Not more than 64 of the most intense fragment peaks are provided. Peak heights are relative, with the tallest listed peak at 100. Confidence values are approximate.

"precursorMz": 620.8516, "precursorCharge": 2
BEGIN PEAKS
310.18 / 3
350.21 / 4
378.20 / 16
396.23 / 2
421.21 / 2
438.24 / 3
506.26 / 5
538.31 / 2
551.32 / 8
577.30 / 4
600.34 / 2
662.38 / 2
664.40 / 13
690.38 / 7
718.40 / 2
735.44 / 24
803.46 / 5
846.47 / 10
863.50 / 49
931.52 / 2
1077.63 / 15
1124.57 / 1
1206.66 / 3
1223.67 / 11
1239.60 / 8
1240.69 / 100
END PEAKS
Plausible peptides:
1. YK(+86.04)QALLQYK (prob. 90%)
Calculated monoisotopic mass: 1239.6863 Da
Error: +1.9 ppm
Bonds covered: 7 of 8
Species: Mus musculus
Residues whose order the peaks leave open: Y8-K9
Annotated peaks:
310.18 → y2
350.21 → a2
378.20 → b2
421.21 → y3-NH3
438.24 → y3
506.26 → b3
551.32 → y4
577.30 → b4
662.38 → a5
664.40 → y5
690.38 → b5
735.44 → y6
803.46 → b6
846.47 → y7-NH3
863.50 → y7
931.52 → b7
1077.63 → y8
1240.69 → p

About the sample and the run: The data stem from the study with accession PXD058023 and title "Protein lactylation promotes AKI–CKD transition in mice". Origin (species): Mus musculus. Sample details: material: kidney. Digestion: trypsin. Which instrument? timsTOF Pro. These are deconvoluted peaks, so an ion of higher charge, the precursor included, can appear at its 1+ m/z.